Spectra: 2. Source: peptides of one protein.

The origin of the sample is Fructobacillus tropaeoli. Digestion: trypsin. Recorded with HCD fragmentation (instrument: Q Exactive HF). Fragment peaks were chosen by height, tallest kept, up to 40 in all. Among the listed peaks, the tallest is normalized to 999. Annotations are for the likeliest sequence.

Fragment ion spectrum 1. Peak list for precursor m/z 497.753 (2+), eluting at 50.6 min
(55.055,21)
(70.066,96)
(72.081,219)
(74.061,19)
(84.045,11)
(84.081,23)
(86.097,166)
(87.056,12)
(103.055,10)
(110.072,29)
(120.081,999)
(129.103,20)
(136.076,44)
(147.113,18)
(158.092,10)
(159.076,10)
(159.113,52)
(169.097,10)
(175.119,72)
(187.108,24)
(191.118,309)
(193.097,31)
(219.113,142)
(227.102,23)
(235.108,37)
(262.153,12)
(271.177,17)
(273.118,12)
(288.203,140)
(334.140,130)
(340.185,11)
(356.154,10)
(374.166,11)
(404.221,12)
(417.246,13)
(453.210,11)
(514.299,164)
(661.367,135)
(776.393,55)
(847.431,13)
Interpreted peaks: 175.119 y(1), 288.203 y(2), 417.246 y(3), 514.299 y(4), 661.367 y(5), 776.393 y(6), 847.431 y(7), 219.113 b(2), 334.140 b(3), 158.092 y(1)-NH3, 271.177 y(2)-NH3, 191.118 a(2), 227.102 internal PE, 340.185 internal PEI, 70.066 Imm-P, 84.045 Imm-E-H2O, 86.097 Imm-L/I, 120.081 Imm-F
Proposed peptide: FADFPEIR
Assignment confidence: very high

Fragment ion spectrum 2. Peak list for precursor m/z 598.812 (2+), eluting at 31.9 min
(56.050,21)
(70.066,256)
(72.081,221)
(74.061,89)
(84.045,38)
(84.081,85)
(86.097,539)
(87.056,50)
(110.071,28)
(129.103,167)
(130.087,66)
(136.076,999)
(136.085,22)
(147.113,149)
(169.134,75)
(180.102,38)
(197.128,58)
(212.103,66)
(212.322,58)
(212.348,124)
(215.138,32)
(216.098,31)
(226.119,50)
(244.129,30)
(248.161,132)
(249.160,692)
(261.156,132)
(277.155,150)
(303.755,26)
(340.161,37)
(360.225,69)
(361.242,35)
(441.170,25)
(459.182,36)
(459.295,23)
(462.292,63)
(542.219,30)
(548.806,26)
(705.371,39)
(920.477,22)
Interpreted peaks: 147.113 y(1), 248.161 y(2), 361.242 y(3), 462.292 y(4), 705.371 y(6), 920.477 y(8), 277.155 b(2), 129.103 y(1)-H2O, 130.087 y(1)-NH3, 249.160 a(2), 197.128 internal LT-H2O, 215.138 internal LT, 216.098 internal TN, 459.182 internal TNNE, 74.061 Imm-T, 84.045 Imm-E-H2O, 84.081 Imm-K-NH3, 86.097 Imm-L/I, 87.056 Imm-N, 136.076 Imm-Y
Proposed peptide: YLTNNETITK
Assignment confidence: very high

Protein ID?
Transcription-repair-coupling factor (mfd, A0ABM9MTP8).

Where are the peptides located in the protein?
YLTNNETITK (6-15), FADFPEIR (693-700).

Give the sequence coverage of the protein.
They cover 2% of the protein, 18 of its 1179 residues.